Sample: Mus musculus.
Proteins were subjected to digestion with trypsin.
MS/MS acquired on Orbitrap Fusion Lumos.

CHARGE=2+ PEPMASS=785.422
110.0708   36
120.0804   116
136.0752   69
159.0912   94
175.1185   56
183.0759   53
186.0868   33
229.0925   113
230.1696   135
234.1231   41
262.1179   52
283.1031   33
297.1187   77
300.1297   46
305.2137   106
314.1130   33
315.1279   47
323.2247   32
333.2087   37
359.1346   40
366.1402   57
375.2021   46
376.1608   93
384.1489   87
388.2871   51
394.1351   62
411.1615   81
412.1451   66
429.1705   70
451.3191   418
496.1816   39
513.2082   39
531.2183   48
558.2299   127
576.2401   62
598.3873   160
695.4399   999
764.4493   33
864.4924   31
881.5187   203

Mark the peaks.
| m/z | ion |
|---|---|
| 451.3191 | y1+ |
| 598.3873 | y2+ |
| 695.4399 | y3+ |
| 881.5187 | y4+ |
| 315.1279 | b3+ |
| 429.1705 | b4+ |
| 576.2401 | b5+ |
| 864.4924 | y4-NH3+ |
| 183.0759 | b2-H2O+ |
| 297.1187 | b3-H2O+ |
| 411.1615 | b4-H2O+ |
| 412.1451 | b4-NH3+ |
| 558.2299 | b5-H2O+ |
| 186.0868 | internal AN |
| 229.0925 | internal NN |
| 234.1231 | internal NF-CO |
| 262.1179 | internal NF |
| 300.1297 | internal ANN |
| 375.2021 | internal NFL |
| 376.1608 | internal NNF |
| 120.0804 | imm(F) |
| 159.0912 | imm(W) |
| 305.2137 | cleaved tag |

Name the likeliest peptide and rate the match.
EANNFLWPFK(tmtpro), secure

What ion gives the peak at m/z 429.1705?
m/z 429.1705 is identified as b4+, representing the first 4 residues (EANN), charge 1+.

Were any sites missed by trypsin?
None were missed.

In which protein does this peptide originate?
Large ribosomal subunit protein uL30 (Rpl7, P14148), residues 225 to 234.